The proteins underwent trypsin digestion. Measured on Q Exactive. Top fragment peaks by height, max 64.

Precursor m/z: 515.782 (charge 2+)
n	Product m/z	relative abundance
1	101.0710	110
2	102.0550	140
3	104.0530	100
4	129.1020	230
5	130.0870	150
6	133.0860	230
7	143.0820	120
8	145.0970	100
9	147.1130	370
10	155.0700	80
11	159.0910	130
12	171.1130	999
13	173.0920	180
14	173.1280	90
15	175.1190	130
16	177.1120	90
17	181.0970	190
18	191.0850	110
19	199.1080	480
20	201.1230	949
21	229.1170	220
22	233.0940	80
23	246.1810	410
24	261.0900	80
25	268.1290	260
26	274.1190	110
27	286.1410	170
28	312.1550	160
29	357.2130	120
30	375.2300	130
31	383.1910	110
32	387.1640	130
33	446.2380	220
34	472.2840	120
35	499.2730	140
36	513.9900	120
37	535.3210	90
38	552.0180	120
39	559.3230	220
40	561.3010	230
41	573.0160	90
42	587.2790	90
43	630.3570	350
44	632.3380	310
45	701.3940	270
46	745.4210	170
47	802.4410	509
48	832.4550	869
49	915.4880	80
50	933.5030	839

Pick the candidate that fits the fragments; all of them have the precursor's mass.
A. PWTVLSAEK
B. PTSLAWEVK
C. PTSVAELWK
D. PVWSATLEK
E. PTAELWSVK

The answer is PTSLAWEVK, option B.

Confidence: 99%
Interpreted peaks: 102.0550 is imm(E), 129.1020 is y1-H2O, 130.0870 is y1-NH3, 147.1130 is y1, 159.0910 is imm(W), 171.1130 is a2, 173.1280 is int SL-CO, 181.0970 is b2-H2O, 199.1080 is b2, 201.1230 is int SL, 229.1170 is int EV, 246.1810 is y2, 268.1290 is b3-H2O, 286.1410 is b3, 357.2130 is y3-H2O, 375.2300 is y3, 387.1640 is int AWE, 561.3010 is y4, 632.3380 is y5, 745.4210 is y6, 832.4550 is y7, 915.4880 is y8-H2O, 933.5030 is y8